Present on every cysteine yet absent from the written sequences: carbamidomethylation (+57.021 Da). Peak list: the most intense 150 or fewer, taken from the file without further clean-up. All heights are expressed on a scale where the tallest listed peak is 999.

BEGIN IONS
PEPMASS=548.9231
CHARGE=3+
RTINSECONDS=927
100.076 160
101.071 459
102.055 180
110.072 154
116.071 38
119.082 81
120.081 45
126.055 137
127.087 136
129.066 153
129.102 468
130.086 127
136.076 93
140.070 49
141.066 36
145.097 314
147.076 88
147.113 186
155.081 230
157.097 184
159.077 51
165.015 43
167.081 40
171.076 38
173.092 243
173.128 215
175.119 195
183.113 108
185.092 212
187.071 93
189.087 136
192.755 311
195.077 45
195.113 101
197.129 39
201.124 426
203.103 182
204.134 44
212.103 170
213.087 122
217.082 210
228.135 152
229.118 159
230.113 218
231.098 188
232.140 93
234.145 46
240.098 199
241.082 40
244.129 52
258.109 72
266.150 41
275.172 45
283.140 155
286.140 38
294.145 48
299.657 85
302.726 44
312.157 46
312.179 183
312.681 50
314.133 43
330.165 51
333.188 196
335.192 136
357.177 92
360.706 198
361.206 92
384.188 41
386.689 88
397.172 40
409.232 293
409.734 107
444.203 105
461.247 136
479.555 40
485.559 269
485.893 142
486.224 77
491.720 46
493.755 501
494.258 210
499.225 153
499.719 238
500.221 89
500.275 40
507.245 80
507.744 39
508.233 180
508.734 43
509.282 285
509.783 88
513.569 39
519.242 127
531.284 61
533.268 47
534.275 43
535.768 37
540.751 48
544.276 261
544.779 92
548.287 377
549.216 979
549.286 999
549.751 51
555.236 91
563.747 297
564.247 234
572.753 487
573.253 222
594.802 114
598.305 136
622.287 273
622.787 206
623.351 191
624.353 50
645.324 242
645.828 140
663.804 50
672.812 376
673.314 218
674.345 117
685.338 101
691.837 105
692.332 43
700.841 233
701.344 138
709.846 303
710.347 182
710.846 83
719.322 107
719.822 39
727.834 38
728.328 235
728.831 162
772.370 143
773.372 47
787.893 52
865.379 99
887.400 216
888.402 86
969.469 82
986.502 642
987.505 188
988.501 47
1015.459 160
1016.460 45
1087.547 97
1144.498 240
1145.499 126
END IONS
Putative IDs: {"ATQTVEQDSSHQTGR": "99%"}
Calculated monoisotopic mass: 1643.7499 Da; Precursor error: -1.5 ppm; Share of listed intensity explained: 33%; Measured neutral mass: 1643.747 Da; Stretches of unproven order: A1-T2
Fragment matches: {"572.753": "y10++", "101.071": "imm(Q)", "672.812": "y12++", "145.097": "a2", "563.747": "y10-H2O++", "622.287": "y11++", "173.092": "b2", "1144.498": "y10", "499.719": "y9-NH3++", "728.328": "y13-NH3++", "564.247": "y10-H2O++ M+1", "155.081": "b2-H2O", "573.253": "y10++ M+1", "673.314": "y12++ M+1", "887.400": "y8", "622.787": "y11++ M+1", "333.188": "y3", "175.119": "y1", "102.055": "imm(E)", "508.233": "y9++", "728.831": "y13-NH3++ M+1", "1015.459": "y9", "283.140": "b3-H2O", "110.072": "imm(H)", "499.225": "y9-H2O++", "772.370": "y7", "461.247": "y4", "598.305": "y5", "1145.499": "y10 M+1", "444.203": "y8++", "685.338": "y6", "232.140": "y2", "357.177": "int. VEQ", "500.221": "y9-NH3++ M+1", "386.689": "y7++", "888.402": "y8 M+1", "299.657": "y5++", "330.165": "int. TVE", "663.804": "y12-H2O++", "773.372": "y7 M+1", "312.157": "int. TVE-H2O", "1016.460": "y9 M+1", "508.734": "y9++ M+1", "384.188": "b4-H2O", "727.834": "y13-H2O++"}

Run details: Sample source (organism): Homo sapiens. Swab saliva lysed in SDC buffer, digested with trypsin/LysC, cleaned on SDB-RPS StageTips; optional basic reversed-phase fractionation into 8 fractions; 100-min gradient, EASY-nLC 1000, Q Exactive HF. Fragmentation = HCD.